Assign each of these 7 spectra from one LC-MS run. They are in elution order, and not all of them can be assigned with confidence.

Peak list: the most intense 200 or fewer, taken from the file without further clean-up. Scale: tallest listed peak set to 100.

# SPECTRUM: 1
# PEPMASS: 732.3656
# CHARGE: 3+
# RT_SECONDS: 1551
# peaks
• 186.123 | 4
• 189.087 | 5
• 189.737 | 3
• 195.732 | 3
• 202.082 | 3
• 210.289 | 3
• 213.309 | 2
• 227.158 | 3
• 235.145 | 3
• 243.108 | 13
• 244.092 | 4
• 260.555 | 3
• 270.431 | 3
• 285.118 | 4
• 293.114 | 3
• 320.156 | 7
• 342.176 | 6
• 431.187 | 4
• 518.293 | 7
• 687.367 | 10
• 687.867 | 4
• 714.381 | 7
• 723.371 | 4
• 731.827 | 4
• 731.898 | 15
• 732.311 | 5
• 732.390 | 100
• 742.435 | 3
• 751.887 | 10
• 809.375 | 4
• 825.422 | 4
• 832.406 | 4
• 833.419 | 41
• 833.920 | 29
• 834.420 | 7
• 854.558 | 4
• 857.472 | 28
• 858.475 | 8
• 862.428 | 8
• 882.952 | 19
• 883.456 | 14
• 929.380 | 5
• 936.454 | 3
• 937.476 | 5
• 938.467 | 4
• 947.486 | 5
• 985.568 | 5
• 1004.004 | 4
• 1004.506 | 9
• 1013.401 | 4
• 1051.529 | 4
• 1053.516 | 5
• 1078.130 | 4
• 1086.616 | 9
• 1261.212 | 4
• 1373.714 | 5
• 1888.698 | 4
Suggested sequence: TSNQVYESAETKPLEGEGKK
Match confidence: 90%
Explained peaks: 186.123 -> internal GK, 189.087 -> b2, 202.082 -> internal SN, 243.108 -> internal NQ, 244.092 -> internal GEG, 285.118 -> b3-18, 293.114 -> internal YE, 342.176 -> internal NQV, 431.187 -> b4, 518.293 -> y5, 687.367 -> y13^2, 687.867 -> y13^2 M+1, 751.887 -> y14^2, 833.419 -> y15^2, 833.920 -> y15^2 M+1, 834.420 -> y15^2 M+2, 857.472 -> y8, 858.475 -> y8 M+1, 882.952 -> y16^2, 883.456 -> y16^2 M+1, 938.467 -> y17-17^2, 985.568 -> y9, 1004.004 -> y18^2, 1004.506 -> y18^2 M+1, 1086.616 -> y10, 1373.714 -> y13

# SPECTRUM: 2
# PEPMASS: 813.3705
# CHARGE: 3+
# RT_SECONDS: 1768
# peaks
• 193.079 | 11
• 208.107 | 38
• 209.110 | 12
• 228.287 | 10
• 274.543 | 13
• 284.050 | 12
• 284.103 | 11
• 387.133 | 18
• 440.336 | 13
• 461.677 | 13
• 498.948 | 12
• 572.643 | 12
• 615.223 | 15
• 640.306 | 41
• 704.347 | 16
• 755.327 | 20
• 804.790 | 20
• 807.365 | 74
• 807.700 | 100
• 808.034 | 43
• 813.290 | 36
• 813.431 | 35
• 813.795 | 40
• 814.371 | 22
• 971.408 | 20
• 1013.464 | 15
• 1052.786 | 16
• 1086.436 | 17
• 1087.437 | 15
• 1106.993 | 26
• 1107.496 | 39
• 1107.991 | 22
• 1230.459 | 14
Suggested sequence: QPPNQRPGGYGSLDTDDGSSFSR
Match confidence: 60%
Explained peaks: 208.107 -> b2-18, 209.110 -> b2-18 M+1, 640.306 -> y6, 704.347 -> b6-17, 755.327 -> y7, 807.365 -> prec-18^3, 807.700 -> prec-18^3 M+1, 808.034 -> prec-18^3 M+2, 971.408 -> y9, 1086.436 -> y10, 1087.437 -> y10 M+1, 1106.993 -> y21^2, 1107.496 -> y21^2 M+1, 1107.991 -> y21^2 M+2

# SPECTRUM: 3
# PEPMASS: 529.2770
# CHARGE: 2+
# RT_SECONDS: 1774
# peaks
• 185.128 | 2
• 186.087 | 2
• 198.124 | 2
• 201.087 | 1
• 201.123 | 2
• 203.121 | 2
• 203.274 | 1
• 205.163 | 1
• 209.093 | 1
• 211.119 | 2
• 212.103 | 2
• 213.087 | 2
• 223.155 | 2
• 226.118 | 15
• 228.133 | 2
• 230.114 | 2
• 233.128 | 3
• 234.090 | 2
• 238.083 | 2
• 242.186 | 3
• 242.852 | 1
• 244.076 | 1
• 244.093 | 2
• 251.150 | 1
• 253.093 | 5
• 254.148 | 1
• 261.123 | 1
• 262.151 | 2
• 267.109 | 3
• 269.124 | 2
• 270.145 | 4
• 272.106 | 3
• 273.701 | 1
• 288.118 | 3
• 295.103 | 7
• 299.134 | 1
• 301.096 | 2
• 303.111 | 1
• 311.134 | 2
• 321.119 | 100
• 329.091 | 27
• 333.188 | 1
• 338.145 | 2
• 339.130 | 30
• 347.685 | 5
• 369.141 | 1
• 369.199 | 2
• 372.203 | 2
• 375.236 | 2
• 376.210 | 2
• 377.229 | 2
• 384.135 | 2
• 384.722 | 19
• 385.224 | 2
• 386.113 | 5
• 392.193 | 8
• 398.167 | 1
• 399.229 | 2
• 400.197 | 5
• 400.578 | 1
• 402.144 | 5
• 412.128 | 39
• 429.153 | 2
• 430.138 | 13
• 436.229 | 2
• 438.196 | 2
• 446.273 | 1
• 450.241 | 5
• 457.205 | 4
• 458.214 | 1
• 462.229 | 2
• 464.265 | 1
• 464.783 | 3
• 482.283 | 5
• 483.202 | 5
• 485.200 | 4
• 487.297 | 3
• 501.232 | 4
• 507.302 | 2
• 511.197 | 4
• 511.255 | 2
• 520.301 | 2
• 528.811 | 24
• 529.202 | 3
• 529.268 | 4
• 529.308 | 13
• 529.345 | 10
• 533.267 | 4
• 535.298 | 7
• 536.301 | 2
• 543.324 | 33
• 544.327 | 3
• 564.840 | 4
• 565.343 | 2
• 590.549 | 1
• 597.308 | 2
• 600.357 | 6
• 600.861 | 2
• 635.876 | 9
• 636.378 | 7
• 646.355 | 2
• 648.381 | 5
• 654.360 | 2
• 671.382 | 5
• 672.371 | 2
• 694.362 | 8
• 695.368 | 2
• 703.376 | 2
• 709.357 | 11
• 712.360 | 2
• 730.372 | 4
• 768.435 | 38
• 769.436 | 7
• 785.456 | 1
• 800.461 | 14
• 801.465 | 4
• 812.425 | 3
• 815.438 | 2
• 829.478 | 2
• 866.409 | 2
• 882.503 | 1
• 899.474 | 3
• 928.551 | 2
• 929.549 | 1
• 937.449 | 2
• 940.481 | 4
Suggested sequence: GTMPQPSALR
Match confidence: 98%
Explained peaks: 272.106 -> b3-18, 376.210 -> y7-17^2, 384.722 -> y7^2, 385.224 -> y7^2 M+1, 446.273 -> y4, 450.241 -> y8^2, 543.324 -> y5, 544.327 -> y5 M+1, 654.360 -> y6-17, 671.382 -> y6, 768.435 -> y7, 769.436 -> y7 M+1, 866.409 -> b9-17, 899.474 -> y8

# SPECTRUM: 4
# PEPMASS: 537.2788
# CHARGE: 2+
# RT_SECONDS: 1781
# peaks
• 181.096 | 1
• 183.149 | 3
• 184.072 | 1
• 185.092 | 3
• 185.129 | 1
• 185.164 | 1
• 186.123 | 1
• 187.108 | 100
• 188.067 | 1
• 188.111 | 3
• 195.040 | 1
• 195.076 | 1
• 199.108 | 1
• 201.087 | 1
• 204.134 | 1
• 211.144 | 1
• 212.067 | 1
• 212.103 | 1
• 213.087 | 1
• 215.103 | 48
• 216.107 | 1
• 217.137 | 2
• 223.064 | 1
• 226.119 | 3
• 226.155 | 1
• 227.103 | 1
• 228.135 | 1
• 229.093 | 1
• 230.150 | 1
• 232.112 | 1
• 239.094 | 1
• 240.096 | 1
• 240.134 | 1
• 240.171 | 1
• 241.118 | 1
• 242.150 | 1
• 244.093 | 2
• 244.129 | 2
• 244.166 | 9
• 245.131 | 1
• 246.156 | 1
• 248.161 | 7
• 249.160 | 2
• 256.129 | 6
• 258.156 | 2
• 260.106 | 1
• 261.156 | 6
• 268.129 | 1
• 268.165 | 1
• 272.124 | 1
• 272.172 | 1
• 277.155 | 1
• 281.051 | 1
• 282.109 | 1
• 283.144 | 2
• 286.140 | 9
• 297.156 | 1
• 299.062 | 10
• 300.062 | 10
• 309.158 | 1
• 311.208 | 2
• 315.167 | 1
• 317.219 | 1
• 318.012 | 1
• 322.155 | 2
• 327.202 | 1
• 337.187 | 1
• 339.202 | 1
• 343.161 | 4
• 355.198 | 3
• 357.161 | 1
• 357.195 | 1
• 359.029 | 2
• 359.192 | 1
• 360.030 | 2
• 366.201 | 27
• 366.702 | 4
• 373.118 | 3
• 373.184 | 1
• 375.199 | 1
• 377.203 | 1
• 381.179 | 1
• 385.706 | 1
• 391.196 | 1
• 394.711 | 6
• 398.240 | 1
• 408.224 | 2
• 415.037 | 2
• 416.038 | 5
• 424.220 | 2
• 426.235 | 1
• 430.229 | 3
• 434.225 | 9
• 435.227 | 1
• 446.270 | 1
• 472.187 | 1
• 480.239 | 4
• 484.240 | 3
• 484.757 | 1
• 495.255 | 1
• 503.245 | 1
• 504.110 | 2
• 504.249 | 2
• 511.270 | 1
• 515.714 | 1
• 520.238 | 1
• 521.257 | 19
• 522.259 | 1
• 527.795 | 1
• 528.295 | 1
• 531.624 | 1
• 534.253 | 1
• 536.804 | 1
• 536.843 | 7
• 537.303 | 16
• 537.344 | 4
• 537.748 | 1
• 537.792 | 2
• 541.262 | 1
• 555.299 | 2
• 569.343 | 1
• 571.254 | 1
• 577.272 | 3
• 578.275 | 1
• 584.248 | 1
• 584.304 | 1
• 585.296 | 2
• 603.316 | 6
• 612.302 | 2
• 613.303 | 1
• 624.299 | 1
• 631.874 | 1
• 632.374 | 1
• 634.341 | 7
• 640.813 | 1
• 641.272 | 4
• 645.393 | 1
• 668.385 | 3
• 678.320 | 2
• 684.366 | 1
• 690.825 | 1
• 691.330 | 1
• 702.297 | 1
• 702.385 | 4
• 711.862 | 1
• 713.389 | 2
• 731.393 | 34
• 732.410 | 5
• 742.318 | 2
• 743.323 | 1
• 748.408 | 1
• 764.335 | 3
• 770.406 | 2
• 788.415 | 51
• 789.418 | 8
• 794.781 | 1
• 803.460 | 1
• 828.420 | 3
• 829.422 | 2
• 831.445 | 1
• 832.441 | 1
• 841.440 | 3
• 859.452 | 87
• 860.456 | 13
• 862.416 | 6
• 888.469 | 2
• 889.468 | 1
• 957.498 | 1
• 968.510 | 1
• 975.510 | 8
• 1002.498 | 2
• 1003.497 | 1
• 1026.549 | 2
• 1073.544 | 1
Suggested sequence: DVAGPLSGETK
Match confidence: 99%
Explained peaks: 183.149 -> internal PL-28, 187.108 -> a2, 188.111 -> a2 M+1, 211.144 -> internal PL, 215.103 -> b2, 216.107 -> b2 M+1, 226.119 -> internal AGP, 228.135 -> internal VAG, 230.150 -> y2-18, 248.161 -> y2, 268.129 -> b3-18, 268.165 -> internal GPL, 286.140 -> b3, 309.158 -> y6-17^2, 315.167 -> a4, 339.202 -> internal AGPL, 343.161 -> b4, 355.198 -> internal GPLS, 357.195 -> y7-18^2, 359.192 -> y3-18, 366.201 -> y7^2, 366.702 -> y7^2 M+1, 377.203 -> y3, 385.706 -> y8-18^2, 394.711 -> y8^2, 430.229 -> y9^2, 434.225 -> y4, 435.227 -> y4 M+1, 484.240 -> internal PLSGE, 503.245 -> y5-18, 521.257 -> y5, 522.259 -> y5 M+1, 634.341 -> y6, 713.389 -> y7-18, 731.393 -> y7, 770.406 -> y8-18, 788.415 -> y8, 789.418 -> y8 M+1, 841.440 -> y9-18, 859.452 -> y9, 860.456 -> y9 M+1, 1073.544 -> prec

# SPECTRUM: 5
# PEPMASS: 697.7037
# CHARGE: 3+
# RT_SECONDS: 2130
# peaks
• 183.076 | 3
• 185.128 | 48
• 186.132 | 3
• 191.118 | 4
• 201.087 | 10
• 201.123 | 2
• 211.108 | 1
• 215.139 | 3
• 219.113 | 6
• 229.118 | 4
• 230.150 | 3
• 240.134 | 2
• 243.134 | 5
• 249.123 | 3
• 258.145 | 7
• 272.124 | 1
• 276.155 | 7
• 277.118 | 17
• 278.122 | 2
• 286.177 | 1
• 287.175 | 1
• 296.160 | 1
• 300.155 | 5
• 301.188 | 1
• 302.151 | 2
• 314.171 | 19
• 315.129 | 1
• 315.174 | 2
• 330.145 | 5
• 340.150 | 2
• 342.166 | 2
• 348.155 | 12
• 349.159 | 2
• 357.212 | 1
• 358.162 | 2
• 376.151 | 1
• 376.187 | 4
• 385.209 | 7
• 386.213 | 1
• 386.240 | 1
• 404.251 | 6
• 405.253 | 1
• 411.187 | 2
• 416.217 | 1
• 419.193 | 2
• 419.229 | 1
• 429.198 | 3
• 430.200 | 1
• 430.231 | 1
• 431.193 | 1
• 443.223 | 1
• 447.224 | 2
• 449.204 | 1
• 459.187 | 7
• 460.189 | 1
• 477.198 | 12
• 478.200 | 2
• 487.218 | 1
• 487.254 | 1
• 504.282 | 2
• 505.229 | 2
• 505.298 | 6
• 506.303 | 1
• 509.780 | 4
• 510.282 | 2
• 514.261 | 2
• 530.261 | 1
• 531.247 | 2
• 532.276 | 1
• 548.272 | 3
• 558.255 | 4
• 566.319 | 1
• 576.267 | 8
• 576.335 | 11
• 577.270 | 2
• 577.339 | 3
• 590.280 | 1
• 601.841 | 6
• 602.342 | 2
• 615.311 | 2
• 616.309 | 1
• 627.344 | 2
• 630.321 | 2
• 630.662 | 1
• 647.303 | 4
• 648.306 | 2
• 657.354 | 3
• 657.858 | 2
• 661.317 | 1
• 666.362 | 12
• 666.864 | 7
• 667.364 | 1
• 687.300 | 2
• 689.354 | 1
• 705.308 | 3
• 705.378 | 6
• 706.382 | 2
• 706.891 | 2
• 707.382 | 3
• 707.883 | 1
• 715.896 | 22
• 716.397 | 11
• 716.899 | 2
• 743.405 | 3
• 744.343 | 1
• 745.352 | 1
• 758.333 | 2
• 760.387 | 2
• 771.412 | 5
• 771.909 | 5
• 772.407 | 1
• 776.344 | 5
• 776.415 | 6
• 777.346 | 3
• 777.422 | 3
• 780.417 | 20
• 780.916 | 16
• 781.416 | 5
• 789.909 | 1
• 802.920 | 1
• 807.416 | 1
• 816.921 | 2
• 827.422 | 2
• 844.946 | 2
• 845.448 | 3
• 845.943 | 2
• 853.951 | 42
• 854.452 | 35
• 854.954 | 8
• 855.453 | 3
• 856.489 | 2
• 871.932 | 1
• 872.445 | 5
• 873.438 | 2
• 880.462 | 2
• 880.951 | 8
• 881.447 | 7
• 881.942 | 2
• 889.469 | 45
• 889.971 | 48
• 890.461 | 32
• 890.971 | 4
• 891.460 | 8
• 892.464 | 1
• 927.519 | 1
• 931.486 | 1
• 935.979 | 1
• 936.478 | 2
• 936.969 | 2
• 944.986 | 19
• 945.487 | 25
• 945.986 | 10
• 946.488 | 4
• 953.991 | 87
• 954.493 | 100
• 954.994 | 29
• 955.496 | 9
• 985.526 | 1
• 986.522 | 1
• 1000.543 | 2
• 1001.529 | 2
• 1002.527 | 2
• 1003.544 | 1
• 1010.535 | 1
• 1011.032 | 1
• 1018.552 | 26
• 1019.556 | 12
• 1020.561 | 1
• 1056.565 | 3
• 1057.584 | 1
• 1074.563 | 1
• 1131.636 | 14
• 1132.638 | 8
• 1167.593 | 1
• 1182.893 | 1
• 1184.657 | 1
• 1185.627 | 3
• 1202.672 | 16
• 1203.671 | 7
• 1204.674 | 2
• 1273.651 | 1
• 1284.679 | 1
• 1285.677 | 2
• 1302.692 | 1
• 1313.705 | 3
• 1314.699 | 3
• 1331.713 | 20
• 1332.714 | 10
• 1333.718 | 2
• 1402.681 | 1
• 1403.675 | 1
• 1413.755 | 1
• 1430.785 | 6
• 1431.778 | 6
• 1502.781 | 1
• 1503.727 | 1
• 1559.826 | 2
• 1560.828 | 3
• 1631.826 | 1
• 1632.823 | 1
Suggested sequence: AIEAFEVEAIKNAEATKEK
Match confidence: 99%
Explained peaks: 183.076 -> internal EA-18, 185.128 -> b2, 186.132 -> b2 M+1, 191.118 -> internal AF-28, 201.087 -> internal EA, 201.123 -> internal EV-28, 211.108 -> internal EV-18, 215.139 -> internal IE-28, 219.113 -> internal AF, 229.118 -> internal EV, 230.150 -> internal TK, 243.134 -> internal IE, 249.123 -> internal FE-28, 258.145 -> y2-18, 272.124 -> internal AEA, 276.155 -> y2, 277.118 -> internal FE, 278.122 -> internal FE M+1, 286.177 -> a3, 296.160 -> b3-18, 300.155 -> internal VEA, 301.188 -> internal ATK, 314.171 -> b3, 315.129 -> internal NAE, 315.174 -> b3 M+1, 330.145 -> internal EAF-18, 340.150 -> internal EVE-18, 348.155 -> internal EAF, 349.159 -> internal EAF M+1, 357.212 -> a4, 358.162 -> internal EVE, 376.187 -> internal FEV, 385.209 -> b4, 386.213 -> b4 M+1, 386.240 -> y3-18, 404.251 -> y3, 405.253 -> y3 M+1, 429.198 -> internal EVEA, 430.200 -> internal EVEA M+1, 430.231 -> internal EATK, 443.223 -> internal KNAE, 447.224 -> internal AFEV, 477.198 -> internal EAFE, 478.200 -> internal EAFE M+1, 504.282 -> a5, 505.229 -> internal FEVE, 505.298 -> y4, 506.303 -> y4 M+1, 509.780 -> y9^2, 510.282 -> y9^2 M+1, 514.261 -> b5-18, 532.276 -> b5, 566.319 -> y10^2, 576.335 -> y5, 577.339 -> y5 M+1, 601.841 -> y11^2, 602.342 -> y11^2 M+1, 657.354 -> y12-18^2, 657.858 -> y12-18^2 M+1, 661.317 -> b6, 666.362 -> y12^2, 666.864 -> y12^2 M+1, 667.364 -> y12^2 M+2, 705.378 -> y6, 706.382 -> y6 M+1, 706.891 -> y13-18^2, 707.382 -> y13-17^2, 707.883 -> y13-17^2 M+1, 715.896 -> y13^2, 716.397 -> y13^2 M+1, 716.899 -> y13^2 M+2, 760.387 -> b7, 771.412 -> y14-18^2, 771.909 -> y14-18^2 M+1, 772.407 -> y14-18^2 M+2, 776.415 -> y7, 777.422 -> y7 M+1, 780.417 -> y14^2, 780.916 -> y14^2 M+1, 781.416 -> y14^2 M+2, 844.946 -> y15-18^2, 845.448 -> y15-18^2 M+1, 845.943 -> y15-18^2 M+2, 853.951 -> y15^2, 854.452 -> y15^2 M+1, 854.954 -> y15^2 M+2, 855.453 -> y15^2 M+3, 872.445 -> y8-18, 880.462 -> y16-18^2, 880.951 -> y16-17^2, 881.447 -> y16-17^2 M+1, 881.942 -> y16-17^2 M+2, 889.469 -> y16^2, 889.971 -> y16^2 M+1, 890.461 -> y8, 891.460 -> y8 M+1, 892.464 -> y8 M+2, 944.986 -> y17-18^2, 945.487 -> y17-17^2, 945.986 -> y17-17^2 M+1, 946.488 -> y17-17^2 M+2, 953.991 -> y17^2, 954.493 -> y17^2 M+1, 954.994 -> y17^2 M+2, 955.496 -> y17^2 M+3, 1000.543 -> y9-18, 1001.529 -> y9-17, 1010.535 -> y18^2, 1011.032 -> y18^2 M+1, 1018.552 -> y9, 1019.556 -> y9 M+1, 1020.561 -> y9 M+2, 1131.636 -> y10, 1132.638 -> y10 M+1, 1184.657 -> y11-18, 1202.672 -> y11, 1203.671 -> y11 M+1, 1204.674 -> y11 M+2, 1313.705 -> y12-18, 1314.699 -> y12-18 M+1, 1331.713 -> y12, 1332.714 -> y12 M+1, 1333.718 -> y12 M+2, 1413.755 -> y13-17, 1430.785 -> y13, 1431.778 -> y13 M+1, 1559.826 -> y14, 1560.828 -> y14 M+1

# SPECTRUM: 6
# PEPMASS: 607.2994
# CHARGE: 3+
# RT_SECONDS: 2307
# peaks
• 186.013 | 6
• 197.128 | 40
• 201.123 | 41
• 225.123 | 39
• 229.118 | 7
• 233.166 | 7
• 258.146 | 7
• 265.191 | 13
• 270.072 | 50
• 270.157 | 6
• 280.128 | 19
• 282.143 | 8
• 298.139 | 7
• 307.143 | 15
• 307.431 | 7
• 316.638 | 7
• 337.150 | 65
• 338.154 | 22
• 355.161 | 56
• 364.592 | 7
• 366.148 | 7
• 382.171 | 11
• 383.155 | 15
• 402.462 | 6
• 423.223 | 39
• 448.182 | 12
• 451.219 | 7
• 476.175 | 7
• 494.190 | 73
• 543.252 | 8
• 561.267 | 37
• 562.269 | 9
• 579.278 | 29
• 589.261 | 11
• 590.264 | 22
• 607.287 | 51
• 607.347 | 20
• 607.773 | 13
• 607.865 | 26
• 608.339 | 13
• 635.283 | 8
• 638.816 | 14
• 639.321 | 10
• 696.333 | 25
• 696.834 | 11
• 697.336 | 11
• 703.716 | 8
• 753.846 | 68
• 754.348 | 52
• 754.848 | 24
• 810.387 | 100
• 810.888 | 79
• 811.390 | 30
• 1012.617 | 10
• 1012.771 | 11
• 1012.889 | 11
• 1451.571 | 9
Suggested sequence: SLIDDAVRVTDEQAC(cam)K
Match confidence: 90%
Explained peaks: 201.123 -> b2, 307.143 -> y2, 635.283 -> y5, 638.816 -> y11^2, 639.321 -> y11^2 M+1, 696.333 -> y12^2, 696.834 -> y12^2 M+1, 697.336 -> y12^2 M+2, 753.846 -> y13^2, 754.348 -> y13^2 M+1, 754.848 -> y13^2 M+2, 810.387 -> y14^2, 810.888 -> y14^2 M+1, 811.390 -> y14^2 M+2

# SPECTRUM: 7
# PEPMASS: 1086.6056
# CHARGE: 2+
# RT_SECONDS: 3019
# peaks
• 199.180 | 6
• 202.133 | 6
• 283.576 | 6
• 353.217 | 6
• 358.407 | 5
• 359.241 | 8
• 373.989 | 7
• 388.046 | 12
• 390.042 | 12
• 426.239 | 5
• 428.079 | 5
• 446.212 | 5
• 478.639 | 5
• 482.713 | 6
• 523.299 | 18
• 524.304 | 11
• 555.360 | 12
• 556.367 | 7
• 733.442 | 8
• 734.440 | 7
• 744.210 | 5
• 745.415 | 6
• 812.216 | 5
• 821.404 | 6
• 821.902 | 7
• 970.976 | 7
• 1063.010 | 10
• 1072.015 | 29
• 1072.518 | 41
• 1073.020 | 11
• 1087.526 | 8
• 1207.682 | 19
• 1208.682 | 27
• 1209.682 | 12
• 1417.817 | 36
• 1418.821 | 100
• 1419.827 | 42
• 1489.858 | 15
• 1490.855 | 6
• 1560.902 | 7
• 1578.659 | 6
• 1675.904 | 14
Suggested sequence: LIGDVDAAPIPLTYPIPPGPR
Match confidence: 90%
Explained peaks: 199.180 -> a2, 353.217 -> internal AAPI, 523.299 -> y5, 524.304 -> y5 M+1, 733.442 -> y7, 734.440 -> y7 M+1, 1207.682 -> y11, 1208.682 -> y11 M+1, 1209.682 -> y11 M+2, 1417.817 -> y13

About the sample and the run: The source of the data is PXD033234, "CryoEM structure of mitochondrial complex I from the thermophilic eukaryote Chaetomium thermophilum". The biological source of the sample is Thermochaetoides thermophila. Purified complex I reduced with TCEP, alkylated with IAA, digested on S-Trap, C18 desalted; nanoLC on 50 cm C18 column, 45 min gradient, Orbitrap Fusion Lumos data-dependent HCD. Experimental condition: material: purified mitochondrial complex I. Digested with trypsin. The instrument was Orbitrap Fusion Lumos, and the fragmentation method was HCD.